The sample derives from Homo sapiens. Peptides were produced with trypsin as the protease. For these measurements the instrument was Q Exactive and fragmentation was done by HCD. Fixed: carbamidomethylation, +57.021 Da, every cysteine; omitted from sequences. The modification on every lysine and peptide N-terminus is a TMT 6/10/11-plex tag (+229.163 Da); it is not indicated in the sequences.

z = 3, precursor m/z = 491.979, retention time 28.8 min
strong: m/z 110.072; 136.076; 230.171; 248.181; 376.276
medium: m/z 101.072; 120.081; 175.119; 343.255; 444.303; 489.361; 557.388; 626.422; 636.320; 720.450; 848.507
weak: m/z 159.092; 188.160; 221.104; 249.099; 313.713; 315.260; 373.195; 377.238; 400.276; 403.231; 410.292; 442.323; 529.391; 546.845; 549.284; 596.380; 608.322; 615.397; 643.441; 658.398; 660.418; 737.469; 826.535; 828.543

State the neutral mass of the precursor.
1472.915 Da, i.e. (m/z − 1.00728) × 3.

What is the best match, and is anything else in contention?
* ITLYQHLK: 0.99

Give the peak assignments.
- y1, 376.28
- y2, 489.36
- y3, 626.42
- y3^2, 313.71
- b1, 343.26
- b2, 444.30
- b3, 557.39
- b4, 720.45
- b5, 848.51
- a1, 315.26
- a3, 529.39
- p^2, 737.47
- imm. Q, 101.07
- imm. H, 110.07
- imm. Y, 136.08
- tag ion, 230.17